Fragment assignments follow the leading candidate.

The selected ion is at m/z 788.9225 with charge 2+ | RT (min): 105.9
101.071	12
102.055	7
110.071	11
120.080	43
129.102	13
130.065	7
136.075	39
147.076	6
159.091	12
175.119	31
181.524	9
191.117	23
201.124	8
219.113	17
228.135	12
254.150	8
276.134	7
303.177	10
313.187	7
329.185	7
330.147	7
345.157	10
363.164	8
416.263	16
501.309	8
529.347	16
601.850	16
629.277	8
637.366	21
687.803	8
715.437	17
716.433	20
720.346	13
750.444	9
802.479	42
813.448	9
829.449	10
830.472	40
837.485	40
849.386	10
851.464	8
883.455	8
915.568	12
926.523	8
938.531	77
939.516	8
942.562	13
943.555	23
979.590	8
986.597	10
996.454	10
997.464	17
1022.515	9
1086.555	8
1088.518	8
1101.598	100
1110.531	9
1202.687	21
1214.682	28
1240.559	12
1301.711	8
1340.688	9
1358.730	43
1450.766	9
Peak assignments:
ion	m/z
y1 +R	175.119
y5	637.366
y6 +L	750.444
y7 +S	837.485
y8 +T	938.531
y9 +Y	1101.598
y10 +L	1214.682
y11 +S	1301.711
y12 +G	1358.730
b2 +AF	219.113
b3 +G	276.134
b4 +S	363.164
b4-H2O	345.157
a2	191.117
int. SL	201.124
immonium F	120.080
immonium Y	136.075
Candidate: AFGSLYTSLFTTLR (almost certain, 99%)
Modified residues: none | Monoisotopic mass: 1575.8297 Da | Matched intensity: 47% | Species: Toxoplasma gondii | Stretches of unproven order: A1-F2, F10-L13

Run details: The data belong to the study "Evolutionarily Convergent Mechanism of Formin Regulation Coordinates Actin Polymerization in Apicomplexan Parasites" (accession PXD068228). The material is from Toxoplasma gondii ME49. Conditions of this sample: strain: ME49; extract: in-gel tryptic digest. The digesting enzyme was trypsin. The spectra were recorded on Orbitrap Eclipse.